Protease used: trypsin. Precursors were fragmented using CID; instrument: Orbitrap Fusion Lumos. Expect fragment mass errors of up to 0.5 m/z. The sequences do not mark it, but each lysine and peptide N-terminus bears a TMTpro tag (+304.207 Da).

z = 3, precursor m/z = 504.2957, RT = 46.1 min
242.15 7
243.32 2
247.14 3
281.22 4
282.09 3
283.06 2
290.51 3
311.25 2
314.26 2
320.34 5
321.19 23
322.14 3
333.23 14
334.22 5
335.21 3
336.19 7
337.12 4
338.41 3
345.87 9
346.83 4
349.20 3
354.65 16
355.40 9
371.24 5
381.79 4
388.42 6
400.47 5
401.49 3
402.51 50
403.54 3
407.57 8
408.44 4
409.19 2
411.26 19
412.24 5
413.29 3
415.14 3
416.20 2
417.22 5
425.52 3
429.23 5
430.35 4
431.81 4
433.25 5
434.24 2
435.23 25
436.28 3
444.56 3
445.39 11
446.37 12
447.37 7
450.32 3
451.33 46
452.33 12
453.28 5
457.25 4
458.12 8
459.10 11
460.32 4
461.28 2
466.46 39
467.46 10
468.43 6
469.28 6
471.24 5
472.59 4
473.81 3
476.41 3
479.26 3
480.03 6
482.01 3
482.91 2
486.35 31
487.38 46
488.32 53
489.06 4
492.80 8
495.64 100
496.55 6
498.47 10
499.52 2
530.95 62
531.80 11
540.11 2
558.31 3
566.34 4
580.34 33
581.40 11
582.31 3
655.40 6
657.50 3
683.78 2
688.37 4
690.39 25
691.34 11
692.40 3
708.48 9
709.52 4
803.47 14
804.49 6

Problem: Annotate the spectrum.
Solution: 451.33 [y1] | 580.34 [y2] | 708.48 [y3] | 411.26 [y4^2] | 690.39 [b4] | 345.87 [b4^2] | 803.47 [b5] | 402.51 [b5^2] | 466.46 [b6^2] | 530.95 [b7^2] | 486.35 [b2-H2O] | 498.47 [parent-H2O^3] | 452.33 [y1 13C] | 581.40 [y2 13C] | 691.34 [b4 13C] | 709.52 [y3 13C] | 804.49 [b5 13C]

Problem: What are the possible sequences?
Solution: QAGELQEK, probability 90%

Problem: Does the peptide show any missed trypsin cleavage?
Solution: Missed cleavages: none.

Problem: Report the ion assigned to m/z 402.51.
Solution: The peak at m/z 402.51 belongs to b5^2, i.e. the first 5 residues (QAGEL), charge 2+.

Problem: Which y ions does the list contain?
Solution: y1, y2, y3 and y4.